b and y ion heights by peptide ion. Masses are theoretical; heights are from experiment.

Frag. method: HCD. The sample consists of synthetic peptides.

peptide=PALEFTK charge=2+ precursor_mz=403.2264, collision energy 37
147.113, 795 [y1]
169.097, 948 [b2]
248.160, 999 [y2]
282.181, 338 [b3]
395.229, 678 [y3]
411.224, 289 [b4]
524.271, 308 [y4]
558.292, 37 [b5]
637.356, 271 [y5]
708.393, 445 [y6]

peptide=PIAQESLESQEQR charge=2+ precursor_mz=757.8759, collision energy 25
175.119, 125 [y1]
211.144, 582 [b2]
282.181, 391 [b3]
303.178, 186 [y2]
410.240, 320 [b4]
432.220, 126 [y3]
539.282, 367 [b5]
560.279, 107 [y4]
647.311, 425 [y5]
652.807, 129 [y11++]
776.353, 529 [y6]
889.437, 290 [y7]
976.469, 746 [y8]
1105.512, 625 [y9]
1233.571, 526 [y10]
1304.608, 999 [y11]

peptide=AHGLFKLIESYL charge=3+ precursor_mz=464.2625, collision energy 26
132.102, 999 [y1]
209.103, 368 [b2]
266.125, 69 [b3]
295.165, 119 [y2]
379.209, 120 [b4]
384.232, 59 [b7++]
440.774, 86 [b8++]
505.295, 87 [b9++]
526.277, 151 [b5]
548.811, 304 [b10++]
630.343, 143 [b11++]
654.372, 66 [b6]
767.456, 88 [b7]
1096.615, 129 [b10]

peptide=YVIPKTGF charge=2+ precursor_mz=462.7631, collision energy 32
166.086, 73 [y1]
223.108, 22 [y2]
263.139, 519 [b2]
275.155, 41 [y5++]
324.155, 52 [y3]
331.697, 22 [y6++]
452.250, 161 [y4]
549.303, 999 [y5]
662.387, 446 [y6]
761.456, 29 [y7]

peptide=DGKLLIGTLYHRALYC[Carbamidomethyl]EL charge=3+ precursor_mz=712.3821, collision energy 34
132.102, 464 [y1]
173.056, 165 [b2]
261.145, 43 [y2]
301.151, 325 [b3]
414.235, 999 [b4]
421.175, 210 [y3]
527.319, 448 [b5]
531.263, 58 [y8++]
640.403, 191 [b6]
684.393, 135 [b12++]
719.912, 100 [b13++]
748.372, 189 [y12++]
776.454, 216 [b14++]
798.472, 131 [b8]
804.914, 138 [y13++]
857.986, 157 [b15++]
861.456, 322 [y14++]
911.556, 60 [b9]
917.998, 121 [y15++]
924.461, 203 [y7]
938.001, 83 [b16++]
1002.522, 75 [b17++]
1061.520, 247 [y8]
1224.583, 200 [y9]
1337.667, 80 [y10]
1495.736, 57 [y12]

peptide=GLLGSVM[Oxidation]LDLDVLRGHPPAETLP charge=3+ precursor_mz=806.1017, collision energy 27
116.071, 492 [y1]
171.113, 272 [b2]
229.155, 47 [y2]
284.197, 185 [b3]
341.218, 99 [b4]
428.250, 34 [b5]
674.354, 48 [b7]
724.388, 254 [y7]
815.433, 85 [y15++]
871.975, 105 [y16++]
945.493, 290 [y17++]
995.027, 169 [y18++]
1038.543, 253 [y19++]
1067.054, 999 [y20++]
1094.575, 150 [b21++]
1123.596, 240 [y21++]
1151.117, 265 [b22++]

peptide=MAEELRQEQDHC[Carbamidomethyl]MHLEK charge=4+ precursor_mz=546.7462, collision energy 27
147.113, 38 [y1]
203.085, 57 [b2]
276.155, 23 [y2]
332.127, 9 [b3]
389.239, 14 [y3]
409.188, 3 [y6++]
461.170, 5 [b4]
477.718, 42 [y7++]
526.298, 7 [y4]
537.577, 7 [y12+++]
574.254, 3 [b5]
575.272, 60 [y13+++]
599.248, 10 [b14+++]
599.261, 10 [y9++]
618.286, 71 [y14+++]
636.943, 17 [b15+++]
657.339, 16 [y5]
661.300, 473 [y15+++]
663.782, 4 [y10++]
679.957, 28 [b16+++]
684.979, 999 [y16+++]
727.811, 4 [y11++]
764.319, 8 [b12++]
817.370, 23 [y6]
862.404, 6 [y13++]
898.369, 6 [b14++]
926.925, 9 [y14++]
954.428, 35 [y7]
954.911, 14 [b15++]
991.446, 3 [y15++]
1069.455, 5 [y8]

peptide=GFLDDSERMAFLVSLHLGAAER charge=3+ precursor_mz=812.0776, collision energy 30
175.119, 250 [y1]
205.097, 137 [b2]
318.181, 84 [b3]
375.199, 75 [y3]
377.204, 615 [y7++]
433.746, 106 [y8++]
446.236, 108 [y4]
477.262, 268 [y9++]
503.257, 999 [y5]
526.796, 113 [y10++]
561.748, 125 [b10++]
583.338, 43 [y11++]
616.341, 740 [y6]
635.282, 227 [b11++]
691.824, 157 [b12++]
741.358, 57 [b13++]
753.400, 859 [y7]
784.874, 76 [b14++]
835.962, 54 [y15++]
866.484, 210 [y8]
909.946, 193 [b16++]
920.411, 64 [b8]
943.999, 82 [y17++]
953.516, 675 [y9]
966.488, 139 [b17++]
1001.512, 90 [y18++]
1052.585, 230 [y10]
1059.026, 196 [y19++]
1115.568, 191 [y20++]
1122.488, 174 [b10]
1269.557, 286 [b11]
1382.641, 190 [b12]
1481.709, 66 [b13]
1568.741, 74 [b14]
1681.825, 161 [b15]

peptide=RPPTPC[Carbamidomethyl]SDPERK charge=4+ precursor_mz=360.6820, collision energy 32
147.113, 34 [y1]
254.161, 999 [b2]
265.158, 373 [y4++]
303.214, 93 [y2]
351.214, 13 [b3]
432.257, 158 [y3]
446.203, 61 [y7++]
452.262, 77 [b4]
494.729, 98 [y8++]
529.309, 562 [y4]
644.336, 30 [y5]
731.368, 134 [y6]
891.399, 131 [y7]

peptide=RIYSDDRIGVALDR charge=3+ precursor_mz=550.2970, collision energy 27
175.119, 128 [y1]
270.192, 5 [b2]
290.146, 5 [y2]
433.256, 5 [b3]
450.275, 137 [y8++]
453.725, 52 [b7++]
474.267, 23 [y4]
507.788, 999 [y9++]
510.267, 7 [b8++]
538.778, 5 [b9++]
573.336, 6 [y5]
588.312, 11 [b10++]
623.831, 22 [b11++]
630.357, 36 [y6]
635.315, 419 [b5]
680.373, 24 [b12++]
690.349, 15 [y12++]
737.886, 192 [b13++]
743.441, 23 [y7]
746.891, 42 [y13++]
750.342, 42 [b6]

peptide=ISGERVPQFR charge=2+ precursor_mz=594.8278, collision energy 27
175.119, 969 [y1]
201.123, 285 [b2]
258.145, 93 [b3]
401.738, 999 [y6++]
434.238, 105 [b8++]
494.770, 155 [y8++]
538.286, 486 [y9++]
543.289, 397 [b5]
547.299, 925 [y4]
642.357, 390 [b6]
646.367, 466 [y5]
867.468, 310 [b8]
1014.537, 405 [b9]

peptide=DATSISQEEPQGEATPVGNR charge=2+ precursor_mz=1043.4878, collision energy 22
175.119, 90 [y1]
289.162, 44 [y2]
346.183, 360 [y3]
375.151, 53 [b4]
488.235, 105 [b5]
542.305, 963 [y5]
575.267, 82 [b6]
643.352, 295 [y6]
703.326, 62 [b7]
714.389, 170 [y7]
799.874, 61 [y15++]
832.368, 144 [b8]
843.432, 41 [y8]
856.416, 57 [y16++]
900.453, 180 [y9]
950.456, 83 [y18++]
961.411, 344 [b9]
1058.464, 39 [b10]
1125.565, 999 [y11]
1186.522, 46 [b11]
1243.544, 39 [b12]
1254.607, 281 [y12]
1372.586, 76 [b13]
1383.650, 226 [y13]
1443.623, 93 [b14]
1511.708, 113 [y14]
1544.671, 302 [b15]
1598.740, 259 [y15]

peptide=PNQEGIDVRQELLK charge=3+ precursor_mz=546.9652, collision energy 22
147.113, 31 [y1]
212.103, 102 [b2]
340.162, 46 [b3]
443.279, 999 [y7++]
469.204, 34 [b4]
585.846, 92 [y10++]
633.807, 34 [b11++]
650.367, 111 [y11++]
690.349, 40 [b12++]
714.396, 241 [y12++]
746.891, 51 [b13++]
754.337, 363 [b7]
771.418, 236 [y13++]